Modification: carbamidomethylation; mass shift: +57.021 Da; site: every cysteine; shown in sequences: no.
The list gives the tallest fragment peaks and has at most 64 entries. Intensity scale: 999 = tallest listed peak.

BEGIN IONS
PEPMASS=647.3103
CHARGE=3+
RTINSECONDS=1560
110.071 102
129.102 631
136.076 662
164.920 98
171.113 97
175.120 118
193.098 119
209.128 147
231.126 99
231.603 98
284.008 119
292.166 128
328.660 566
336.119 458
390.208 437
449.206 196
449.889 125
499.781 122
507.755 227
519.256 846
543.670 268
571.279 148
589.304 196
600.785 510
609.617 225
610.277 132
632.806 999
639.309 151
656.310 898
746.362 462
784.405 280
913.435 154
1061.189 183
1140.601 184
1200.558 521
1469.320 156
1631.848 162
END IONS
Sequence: LGYDYKGETEKHESQR, probability 0.99
Formula: C83H126N24O30
Error: +1.0 ppm
Share of listed intensity explained: 62%
Backbone bonds with an ion: 11 of 15
Source protein: Hematopoietic lineage cell-specific protein (HCLS1, P14317)
Residues: 173-188
Precursor neutral mass: 1938.909 Da
Fragment matches:
  656.310 y(5)
  519.256 y(4)
  136.076 immonium Y
  328.660 y(5)^2
  1200.558 y(10)
  600.785 y(10)^2
  746.362 y(12)^2
  336.119 internal GYD
  390.208 y(3)
  784.405 y(6)
  507.755 y(8)^2
  609.617 y(15)^3
  449.206 b(4)
  913.435 y(7)
  292.166 internal YK
  175.120 y(1)
  110.071 immonium H
  171.113 b(2)

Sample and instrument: Organism of origin: Homo sapiens. The method of fragmentation was HCD.